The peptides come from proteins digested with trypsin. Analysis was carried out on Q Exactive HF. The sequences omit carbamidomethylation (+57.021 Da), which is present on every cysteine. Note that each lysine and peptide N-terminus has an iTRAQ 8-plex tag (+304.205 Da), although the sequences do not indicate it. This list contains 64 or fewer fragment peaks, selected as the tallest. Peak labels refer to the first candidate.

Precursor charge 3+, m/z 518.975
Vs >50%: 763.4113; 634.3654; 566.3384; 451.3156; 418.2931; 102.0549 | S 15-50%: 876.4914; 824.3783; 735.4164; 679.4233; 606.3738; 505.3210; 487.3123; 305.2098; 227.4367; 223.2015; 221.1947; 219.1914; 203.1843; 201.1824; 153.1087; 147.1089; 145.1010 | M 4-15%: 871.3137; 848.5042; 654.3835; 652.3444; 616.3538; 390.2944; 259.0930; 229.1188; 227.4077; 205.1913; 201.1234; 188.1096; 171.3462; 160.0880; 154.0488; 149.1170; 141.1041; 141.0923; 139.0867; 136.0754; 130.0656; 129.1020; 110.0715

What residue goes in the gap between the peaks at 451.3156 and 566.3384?
A residue mass of 115.0269, that of aspartate (D), matches the observed gap of 115.0228.

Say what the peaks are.
mz,ion
102.0549,immonium E
305.2098,intact tag
390.2944,a1
418.2931,b1
451.3156,y1
487.3123,b2-H2O
505.3210,b2
566.3384,y2
606.3738,a3
616.3538,b3-H2O
634.3654,b3
679.4233,y3
735.4164,a4
763.4113,b4
876.4914,b5

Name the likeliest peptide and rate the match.
#1 LSEELLDK [very high]

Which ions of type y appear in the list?
y1, y2 and y3.

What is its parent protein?
Cytochrome P450 family 20 subfamily A member 1 (CYP20A1, A0A452FQY0), residues 145 to 152 (other genes whose proteins hold it: 1).

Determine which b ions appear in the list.
b1, b2, b3, b4 and b5.

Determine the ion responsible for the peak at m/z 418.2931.
m/z 418.2931 represents b1, namely the first residue (L), charge 1+.